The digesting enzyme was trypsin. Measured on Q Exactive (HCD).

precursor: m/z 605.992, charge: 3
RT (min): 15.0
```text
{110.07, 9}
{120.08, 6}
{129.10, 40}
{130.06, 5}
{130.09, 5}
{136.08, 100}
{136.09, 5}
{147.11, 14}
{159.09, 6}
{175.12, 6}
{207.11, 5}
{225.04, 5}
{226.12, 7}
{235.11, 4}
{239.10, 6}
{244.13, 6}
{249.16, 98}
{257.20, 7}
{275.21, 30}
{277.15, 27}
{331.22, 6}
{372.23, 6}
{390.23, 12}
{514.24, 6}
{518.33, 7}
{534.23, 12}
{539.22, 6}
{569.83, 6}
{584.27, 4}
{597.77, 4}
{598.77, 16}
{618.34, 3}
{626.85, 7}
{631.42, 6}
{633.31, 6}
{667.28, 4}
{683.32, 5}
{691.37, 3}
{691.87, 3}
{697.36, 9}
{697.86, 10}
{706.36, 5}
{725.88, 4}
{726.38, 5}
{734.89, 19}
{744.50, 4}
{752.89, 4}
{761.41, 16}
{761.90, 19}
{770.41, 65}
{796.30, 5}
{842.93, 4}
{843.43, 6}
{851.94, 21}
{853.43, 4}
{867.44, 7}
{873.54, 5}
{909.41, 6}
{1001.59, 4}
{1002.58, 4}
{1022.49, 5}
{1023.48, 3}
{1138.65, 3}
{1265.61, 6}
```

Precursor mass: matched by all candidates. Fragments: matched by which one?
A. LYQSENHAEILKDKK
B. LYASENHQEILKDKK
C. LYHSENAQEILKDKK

Candidate B. Count of matched b and y ions: 10 for A, 14 for B and 11 for C.

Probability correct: 99%
Peak labels:
Imm-H	110.07
y(1)-H2O	129.10
y(1)-NH3	130.09
Imm-Y	136.08
y(1)	147.11
internal YA-CO	207.11
internal YA	235.11
internal KD	244.13
a(2)	249.16
y(2)-H2O	257.20
y(2)	275.21
b(2)	277.15
y(3)-H2O	372.23
y(3)	390.23
y(4)	518.33
y(9) 2+	569.83
y(10)-NH3 2+	618.34
y(10) 2+	626.85
y(5)	631.42
y(12)-H2O 2+	725.88
y(12)-NH3 2+	726.38
y(12) 2+	734.89
y(6)	744.50
y(13)-H2O 2+	761.41
y(13)-NH3 2+	761.90
y(13) 2+	770.41
y(14)-H2O 2+	842.93
y(14)-NH3 2+	843.43
y(14) 2+	851.94
y(7)	873.54
y(8)	1001.59